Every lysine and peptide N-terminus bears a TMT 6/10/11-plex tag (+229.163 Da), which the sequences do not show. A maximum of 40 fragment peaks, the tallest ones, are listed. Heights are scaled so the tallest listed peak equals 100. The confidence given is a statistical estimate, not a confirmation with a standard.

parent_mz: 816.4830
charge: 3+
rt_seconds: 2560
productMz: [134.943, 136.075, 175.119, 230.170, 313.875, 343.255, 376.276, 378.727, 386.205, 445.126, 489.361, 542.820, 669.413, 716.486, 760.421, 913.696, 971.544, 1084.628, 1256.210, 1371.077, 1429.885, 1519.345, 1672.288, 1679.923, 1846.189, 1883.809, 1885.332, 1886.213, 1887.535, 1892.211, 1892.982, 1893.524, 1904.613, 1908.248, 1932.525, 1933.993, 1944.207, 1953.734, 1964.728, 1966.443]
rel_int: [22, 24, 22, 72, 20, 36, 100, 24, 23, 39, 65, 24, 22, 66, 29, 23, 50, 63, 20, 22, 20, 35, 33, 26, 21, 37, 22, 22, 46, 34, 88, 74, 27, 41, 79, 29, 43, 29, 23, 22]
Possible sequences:
1. LPTQSSQLYGTNLVNLLK (90%)
Modified residues: only the fixed ones; Molecular formula: C105[13C]8H189N25[15N]2O32; Calculated mass: 2446.4201 Da; Explained intensity: 34%; Bonds covered: 7 of 17; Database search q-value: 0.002; Measured neutral mass: 2446.427 Da; Order taken from the database: P2-Q4, S5-Q7, Y9-V14, N15-L16
Ion assignments:
376.276 → y1+ +K
489.361 → y2+ +L
716.486 → y4+ +NL
343.255 → b1+ +L
669.413 → b4+ +PTQ
971.544 → b7+ +SSQ
1084.628 → b8+ +L
386.205 → int GTNL
136.075 → immonium Y
230.170 → cleaved tag

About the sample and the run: Enzyme used for proteolysis: trypsin. Dissociation method: HCD.